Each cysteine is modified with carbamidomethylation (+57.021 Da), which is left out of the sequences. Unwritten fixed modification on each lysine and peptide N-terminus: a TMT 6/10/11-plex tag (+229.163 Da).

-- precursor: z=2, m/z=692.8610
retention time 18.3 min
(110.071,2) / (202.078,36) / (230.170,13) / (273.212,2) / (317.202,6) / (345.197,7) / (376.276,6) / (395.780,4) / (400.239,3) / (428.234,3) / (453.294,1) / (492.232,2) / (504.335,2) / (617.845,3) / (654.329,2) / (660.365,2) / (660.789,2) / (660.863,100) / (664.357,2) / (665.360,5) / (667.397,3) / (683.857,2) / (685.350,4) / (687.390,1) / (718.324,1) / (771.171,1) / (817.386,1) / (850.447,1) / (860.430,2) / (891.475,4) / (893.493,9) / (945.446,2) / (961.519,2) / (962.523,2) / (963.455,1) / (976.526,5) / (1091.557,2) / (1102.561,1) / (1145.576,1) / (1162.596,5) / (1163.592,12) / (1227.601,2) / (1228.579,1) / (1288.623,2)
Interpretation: DM[Oxidation]PEYQK
Chance of being right: 90%
Lower-ranked matches: none
Modifications: oxidation on M2; Calculated mass: 1383.7110 Da; Error: -2.6 ppm; Cleavages seen: 5 of 6; Neutral mass: 1383.707 Da; Residues whose order the peaks leave open: P3-E4
Peak assignments: 230.170 cleaved tag, 317.202 a1, 345.197 b1, 376.276 y1, 428.234 b2-CH4SO, 492.232 b2, 504.335 y2, 654.329 b4-CH4SO, 660.863 p-CH4SO(2+), 667.397 y3, 683.857 p-H2O(2+), 718.324 b4, 893.493 y5, 945.446 b6-CH4SO, 976.526 y6-CH4SO

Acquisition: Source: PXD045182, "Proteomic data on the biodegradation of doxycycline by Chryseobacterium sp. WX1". The sample was sourced from Chryseobacterium sp. P567. The digestion used trypsin. The fragmentation method was HCD, and the measurements were made on Orbitrap Exploris 480.